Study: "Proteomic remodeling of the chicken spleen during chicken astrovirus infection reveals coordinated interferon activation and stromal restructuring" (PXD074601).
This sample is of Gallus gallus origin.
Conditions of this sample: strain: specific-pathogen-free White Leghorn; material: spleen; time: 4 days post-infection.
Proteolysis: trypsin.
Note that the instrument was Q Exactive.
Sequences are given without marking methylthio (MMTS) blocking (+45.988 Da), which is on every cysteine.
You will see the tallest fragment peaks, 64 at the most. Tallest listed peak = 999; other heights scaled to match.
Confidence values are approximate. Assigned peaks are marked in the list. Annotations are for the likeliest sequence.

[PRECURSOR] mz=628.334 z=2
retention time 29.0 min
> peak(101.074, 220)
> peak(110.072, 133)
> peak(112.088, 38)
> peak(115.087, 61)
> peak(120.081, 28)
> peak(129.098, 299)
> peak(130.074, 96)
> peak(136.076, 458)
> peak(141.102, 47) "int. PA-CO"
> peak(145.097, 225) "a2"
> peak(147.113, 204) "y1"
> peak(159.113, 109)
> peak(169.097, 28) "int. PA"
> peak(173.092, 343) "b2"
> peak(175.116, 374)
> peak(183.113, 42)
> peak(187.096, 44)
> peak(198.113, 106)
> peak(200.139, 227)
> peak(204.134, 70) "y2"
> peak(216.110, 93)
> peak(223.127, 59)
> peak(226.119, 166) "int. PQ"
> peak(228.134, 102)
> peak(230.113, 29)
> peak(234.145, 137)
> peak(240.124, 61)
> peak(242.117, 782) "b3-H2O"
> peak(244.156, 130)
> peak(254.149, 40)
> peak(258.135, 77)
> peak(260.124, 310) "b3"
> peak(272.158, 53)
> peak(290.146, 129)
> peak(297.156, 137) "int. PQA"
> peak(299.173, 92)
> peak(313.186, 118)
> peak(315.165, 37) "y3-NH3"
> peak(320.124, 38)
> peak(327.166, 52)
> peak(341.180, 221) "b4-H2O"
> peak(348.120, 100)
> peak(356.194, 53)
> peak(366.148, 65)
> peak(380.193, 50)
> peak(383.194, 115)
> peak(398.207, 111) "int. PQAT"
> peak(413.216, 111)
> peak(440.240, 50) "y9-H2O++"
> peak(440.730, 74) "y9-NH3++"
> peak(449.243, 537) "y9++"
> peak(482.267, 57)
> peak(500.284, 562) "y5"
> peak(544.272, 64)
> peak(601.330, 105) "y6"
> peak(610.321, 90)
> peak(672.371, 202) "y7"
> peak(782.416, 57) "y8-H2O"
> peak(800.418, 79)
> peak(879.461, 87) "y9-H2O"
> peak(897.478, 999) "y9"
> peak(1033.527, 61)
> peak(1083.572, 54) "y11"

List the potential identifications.
#1 TASVPQATPAQGK (99%)